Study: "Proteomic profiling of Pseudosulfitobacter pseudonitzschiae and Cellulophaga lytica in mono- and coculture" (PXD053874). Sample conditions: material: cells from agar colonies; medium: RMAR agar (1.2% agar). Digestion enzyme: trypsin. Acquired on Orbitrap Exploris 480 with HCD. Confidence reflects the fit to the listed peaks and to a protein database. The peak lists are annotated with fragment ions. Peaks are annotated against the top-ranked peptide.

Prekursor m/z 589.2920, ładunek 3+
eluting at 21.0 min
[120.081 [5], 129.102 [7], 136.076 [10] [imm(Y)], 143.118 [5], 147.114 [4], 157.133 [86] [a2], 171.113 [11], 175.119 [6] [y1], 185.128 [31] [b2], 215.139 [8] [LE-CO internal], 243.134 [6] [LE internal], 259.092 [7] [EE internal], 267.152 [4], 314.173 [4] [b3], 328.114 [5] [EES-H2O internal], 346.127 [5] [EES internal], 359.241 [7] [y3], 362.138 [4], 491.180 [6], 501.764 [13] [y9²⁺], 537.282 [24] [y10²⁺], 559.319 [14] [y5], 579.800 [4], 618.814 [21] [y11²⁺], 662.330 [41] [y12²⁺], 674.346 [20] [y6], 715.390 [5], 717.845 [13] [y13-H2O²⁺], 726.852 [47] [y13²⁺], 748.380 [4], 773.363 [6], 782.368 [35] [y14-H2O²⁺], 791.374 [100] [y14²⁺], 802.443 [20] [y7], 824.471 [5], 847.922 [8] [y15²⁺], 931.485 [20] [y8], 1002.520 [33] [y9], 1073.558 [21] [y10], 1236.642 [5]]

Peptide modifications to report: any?
No, none.

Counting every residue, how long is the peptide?
Peptide length = 16 residues.

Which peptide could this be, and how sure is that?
{"ALEESYAAEKDAELAR": 0.99}

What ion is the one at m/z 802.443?
The ion y7 accounts for m/z 802.443: the last 7 residues (KDAELAR), charge 1+.

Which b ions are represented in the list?
b2 and b3.

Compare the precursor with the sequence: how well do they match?
m/z calculated: 589.2916. Resulting error: +0.7 ppm.

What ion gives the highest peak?
mz=791.374; ion=y14²⁺; description=the last 14 residues (EESYAAEKDAELAR), charge 2+